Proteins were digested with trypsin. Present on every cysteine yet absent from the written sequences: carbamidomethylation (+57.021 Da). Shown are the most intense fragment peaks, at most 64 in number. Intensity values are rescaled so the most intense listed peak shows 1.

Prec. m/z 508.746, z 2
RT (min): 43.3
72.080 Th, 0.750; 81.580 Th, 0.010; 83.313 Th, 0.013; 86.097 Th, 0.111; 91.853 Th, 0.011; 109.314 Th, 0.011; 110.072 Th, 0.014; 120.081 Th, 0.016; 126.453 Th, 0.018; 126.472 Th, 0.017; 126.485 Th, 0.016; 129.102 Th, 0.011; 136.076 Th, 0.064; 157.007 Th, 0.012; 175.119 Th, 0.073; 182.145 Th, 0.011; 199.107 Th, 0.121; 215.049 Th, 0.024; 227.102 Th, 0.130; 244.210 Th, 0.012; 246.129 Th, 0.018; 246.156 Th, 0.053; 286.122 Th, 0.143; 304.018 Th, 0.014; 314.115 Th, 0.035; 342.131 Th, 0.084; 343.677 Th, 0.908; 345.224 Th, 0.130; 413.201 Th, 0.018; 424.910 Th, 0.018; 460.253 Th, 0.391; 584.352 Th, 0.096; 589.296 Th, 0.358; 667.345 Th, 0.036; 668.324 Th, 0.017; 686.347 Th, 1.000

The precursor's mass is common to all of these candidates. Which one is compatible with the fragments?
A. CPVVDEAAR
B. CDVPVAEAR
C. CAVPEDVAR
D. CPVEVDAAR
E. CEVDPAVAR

(C)
b and y ions matched to peaks: 2 for A, 2 for B, 7 for C, 2 for D and 3 for E.

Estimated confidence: high
Ions assigned:
686.347	y6
343.677	y6^2
72.080	V immonium
460.253	y4
589.296	y5
227.102	int(PE)
345.224	y3
199.107	int(PE-CO)
342.131	int(PED)
175.119	y1
246.156	y2